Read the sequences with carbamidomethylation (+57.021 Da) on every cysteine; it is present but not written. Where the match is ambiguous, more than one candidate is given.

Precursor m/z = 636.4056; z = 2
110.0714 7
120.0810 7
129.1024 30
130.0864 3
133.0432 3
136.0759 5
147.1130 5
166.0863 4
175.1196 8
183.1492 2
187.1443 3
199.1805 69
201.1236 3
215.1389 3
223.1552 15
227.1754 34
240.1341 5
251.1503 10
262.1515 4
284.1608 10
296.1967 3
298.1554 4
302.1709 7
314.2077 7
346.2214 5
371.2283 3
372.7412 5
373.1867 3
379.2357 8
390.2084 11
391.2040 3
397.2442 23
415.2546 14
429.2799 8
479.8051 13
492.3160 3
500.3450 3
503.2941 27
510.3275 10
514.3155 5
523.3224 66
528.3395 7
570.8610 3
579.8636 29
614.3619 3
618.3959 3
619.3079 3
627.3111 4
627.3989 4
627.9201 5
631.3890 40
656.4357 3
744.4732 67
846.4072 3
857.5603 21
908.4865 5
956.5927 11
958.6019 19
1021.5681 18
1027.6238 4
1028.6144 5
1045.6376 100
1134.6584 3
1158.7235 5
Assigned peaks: 175.1196 y1 +R, 262.1515 y2 +S, 390.2084 y3 +Q, 503.2941 y4 +I, 631.3890 y5 +K, 744.4732 y6 +L, 372.7412 y6^2, 857.5603 y7 +I, 429.2799 y7^2, 958.6019 y8 +T, 479.8051 y8^2, 1045.6376 y9 +S, 523.3224 y9^2, 1158.7235 y10 +I, 579.8636 y10^2, 227.1754 b2 +II, 314.2077 b3 +S, 415.2546 b4 +T, 528.3395 b5 +I, 373.1867 y3-17, 614.3619 y5-17, 1027.6238 y9-18, 1028.6144 y9-17, 514.3155 y9-18^2, 570.8610 y10-18^2, 296.1967 b3-18, 397.2442 b4-18, 510.3275 b5-18, 199.1805 a2, 500.3450 a5, 627.3989 precursor-18^2, 187.1443 int TI-28, 201.1236 int IS, 215.1389 int TI, 284.1608 int IST-18, 302.1709 int IST
Best candidate: IISTILKIQSR
Confidence: secure, 99%
Modifications: none
Theoretical neutral mass: 1270.7973 Da
Error: -0.5 ppm
Matched intensity: 78%
Order taken from the database: none

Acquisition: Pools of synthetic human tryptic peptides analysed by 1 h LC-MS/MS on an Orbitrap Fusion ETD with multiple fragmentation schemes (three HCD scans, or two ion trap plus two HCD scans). Sample conditions: run type: standard. Peptides were fragmented with HCD. The sample consists of synthetic peptides.